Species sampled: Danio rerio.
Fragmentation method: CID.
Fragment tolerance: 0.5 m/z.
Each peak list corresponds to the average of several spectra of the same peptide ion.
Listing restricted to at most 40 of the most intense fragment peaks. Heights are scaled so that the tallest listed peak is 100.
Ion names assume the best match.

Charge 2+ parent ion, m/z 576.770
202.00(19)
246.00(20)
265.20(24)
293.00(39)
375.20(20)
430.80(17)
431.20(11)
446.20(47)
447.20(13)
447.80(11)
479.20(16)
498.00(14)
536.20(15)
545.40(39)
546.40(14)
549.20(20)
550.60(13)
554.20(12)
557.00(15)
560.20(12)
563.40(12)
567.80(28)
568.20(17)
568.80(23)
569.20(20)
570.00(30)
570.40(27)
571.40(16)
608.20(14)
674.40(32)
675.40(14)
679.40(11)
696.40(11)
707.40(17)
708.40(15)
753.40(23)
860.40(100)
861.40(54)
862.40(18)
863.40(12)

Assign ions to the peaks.
y2 +AR: 246.00
y3 +E: 375.20
y4 +A: 446.20
y5 +V: 545.40
y6 +E: 674.40
y7 +W: 860.40
y7++: 430.80
b2 +YE: 293.00
b3 +W: 479.20
b4 +E: 608.20
b5 +V: 707.40
a2: 265.20
precursor-H2O++: 567.80
y4 M+1: 447.20
y5 M+1: 546.40
y6 M+1: 675.40
y7 M+1: 861.40

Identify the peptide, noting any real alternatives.
#1 YEWEVAEAR - 0.99

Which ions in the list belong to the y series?
y2, y3, y4, y5, y6 and y7.

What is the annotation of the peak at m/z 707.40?
The annotation at m/z 707.40 is b5, which stands for the first 5 residues (YEWEV), charge 1+.

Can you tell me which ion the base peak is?
Identity of m/z 860.40: y7 - the last 7 residues (WEVAEAR), charge 1+.